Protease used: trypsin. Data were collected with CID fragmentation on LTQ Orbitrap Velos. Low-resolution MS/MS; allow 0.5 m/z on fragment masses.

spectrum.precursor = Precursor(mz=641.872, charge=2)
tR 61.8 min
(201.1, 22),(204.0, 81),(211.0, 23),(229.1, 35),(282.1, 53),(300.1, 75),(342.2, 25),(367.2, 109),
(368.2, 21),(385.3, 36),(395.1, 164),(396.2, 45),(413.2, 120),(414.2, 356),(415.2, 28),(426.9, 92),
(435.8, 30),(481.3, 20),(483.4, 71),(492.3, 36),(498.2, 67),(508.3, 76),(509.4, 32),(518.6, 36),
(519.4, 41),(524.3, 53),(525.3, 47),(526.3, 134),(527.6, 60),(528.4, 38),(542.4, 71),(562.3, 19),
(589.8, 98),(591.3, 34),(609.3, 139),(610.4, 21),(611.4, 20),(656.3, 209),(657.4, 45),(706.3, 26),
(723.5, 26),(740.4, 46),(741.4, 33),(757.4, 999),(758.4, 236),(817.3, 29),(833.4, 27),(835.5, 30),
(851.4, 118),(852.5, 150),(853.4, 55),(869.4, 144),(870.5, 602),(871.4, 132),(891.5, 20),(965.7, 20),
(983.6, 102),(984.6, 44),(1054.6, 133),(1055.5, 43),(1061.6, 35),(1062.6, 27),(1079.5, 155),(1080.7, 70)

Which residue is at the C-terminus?
K (lysine).

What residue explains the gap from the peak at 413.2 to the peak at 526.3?
Gap of 113.1 observed, consistent with residue mass 113.1 for leucine or isoleucine (L/I).

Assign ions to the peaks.
204.0 is y2 +GK; 414.2 is y4 +PI; 542.4 is y5 +Q; 656.3 is y6 +N; 757.4 is y7 +T; 870.5 is y8 +L; 435.8 is y8^2+; 983.6 is y9 +L; 492.3 is y9^2+; 1054.6 is y10 +A; 229.1 is b2 +EV; 413.2 is b4 +AL; 526.3 is b5 +L; 869.4 is b8 +TNQ; 1079.5 is b10 +PI; 524.3 is y5-H2O; 740.4 is y7-NH3; 426.9 is y8-H2O^2+; 211.0 is b2-H2O; 282.1 is b3-H2O; 395.1 is b4-H2O; 508.3 is b5-H2O; 609.3 is b6-H2O; 851.4 is b8-H2O; 1061.6 is b10-H2O; 201.1 is a2; 385.3 is a4; 498.2 is a5; 852.5 is b8-NH3 or y8-H2O; 415.2 is y4 isotope; 509.4 is b5-H2O isotope; 610.4 is b6-H2O isotope; 657.4 is y6 isotope; 758.4 is y7 isotope; 871.4 is y8 isotope; 984.6 is y9 isotope; 1055.5 is y10 isotope; 1080.7 is b10 isotope

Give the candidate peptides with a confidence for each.
EVALLTNQPIGK
Conf.: 0.99
Competing matches: -

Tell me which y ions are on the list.
y2, y4, y5, y6, y7, y8, y9 and y10.

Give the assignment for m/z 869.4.
The signal at m/z 869.4 corresponds to b8, namely the first 8 residues (EVALLTNQ), charge 1+.

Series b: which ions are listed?
b2, b4, b5, b8 and b10.

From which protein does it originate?
ATP F0F1 synthase subunit alpha (FEF30_02985, A0ABD4SWP4, Mesomycoplasma hyopneumoniae), residues 250 to 261 (other genes whose proteins hold it: 1).